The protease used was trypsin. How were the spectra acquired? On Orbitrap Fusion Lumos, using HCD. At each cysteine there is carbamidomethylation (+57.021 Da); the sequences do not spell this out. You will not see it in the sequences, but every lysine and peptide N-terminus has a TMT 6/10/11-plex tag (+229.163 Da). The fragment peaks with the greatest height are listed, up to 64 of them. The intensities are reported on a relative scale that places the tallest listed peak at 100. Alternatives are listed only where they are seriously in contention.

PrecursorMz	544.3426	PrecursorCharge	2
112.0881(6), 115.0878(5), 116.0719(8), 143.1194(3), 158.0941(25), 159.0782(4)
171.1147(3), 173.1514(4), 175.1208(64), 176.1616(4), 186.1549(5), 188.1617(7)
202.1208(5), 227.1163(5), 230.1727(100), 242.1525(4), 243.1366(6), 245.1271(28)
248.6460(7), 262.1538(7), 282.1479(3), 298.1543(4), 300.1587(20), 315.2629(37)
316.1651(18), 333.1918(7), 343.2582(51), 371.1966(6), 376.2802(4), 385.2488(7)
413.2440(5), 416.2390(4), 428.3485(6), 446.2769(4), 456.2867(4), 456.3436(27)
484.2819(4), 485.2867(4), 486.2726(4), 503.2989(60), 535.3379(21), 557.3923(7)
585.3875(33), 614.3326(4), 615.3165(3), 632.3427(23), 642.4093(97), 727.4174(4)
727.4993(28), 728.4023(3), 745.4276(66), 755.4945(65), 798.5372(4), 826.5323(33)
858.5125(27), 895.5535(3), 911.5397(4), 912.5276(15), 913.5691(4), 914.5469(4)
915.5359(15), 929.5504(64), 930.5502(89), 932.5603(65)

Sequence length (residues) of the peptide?
A total of 8 residues.

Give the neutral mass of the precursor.
1086.671 Da = 2 × (m/z − 1.00728).

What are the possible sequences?
IIEGLASR (confidence 0.99)

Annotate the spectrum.
| m/z | ion |
|---|---|
| 112.0881 | imm R-17 |
| 143.1194 | internal GL-28 |
| 158.0941 | y1-17 |
| 159.0782 | internal AS |
| 171.1147 | internal GL |
| 175.1208 | y1 |
| 230.1727 | cleaved tag |
| 242.1525 | internal GLA |
| 243.1366 | internal IE |
| 245.1271 | y2-17 |
| 262.1538 | y2 |
| 282.1479 | internal IEG-18 |
| 300.1587 | internal IEG |
| 315.2629 | a1 |
| 316.1651 | y3-17 |
| 333.1918 | y3 |
| 343.2582 | b1 |
| 371.1966 | internal EGLA |
| 413.2440 | internal IEGL |
| 428.3485 | a2 |
| 446.2769 | y4 |
| 456.3436 | b2 |
| 485.2867 | y5-18 |
| 486.2726 | y5-17 |
| 503.2989 | y5 |
| 535.3379 | p-18^2 |
| 557.3923 | a3 |
| 585.3875 | b3 |
| 614.3326 | y6-18 |
| 615.3165 | y6-17 |
| 632.3427 | y6 |
| 642.4093 | b4 |
| 727.4174 | y7-18 |
| 727.4993 | a5 |
| 728.4023 | y7-17 |
| 745.4276 | y7 |
| 755.4945 | b5 |
| 798.5372 | a6 |
| 826.5323 | b6 |
| 895.5535 | b7-18 |
| 913.5691 | b7 |

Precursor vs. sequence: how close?
Calculated m/z: 544.3373; error: +9.8 ppm.

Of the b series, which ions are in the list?
b1, b2, b3, b4, b5, b6 and b7.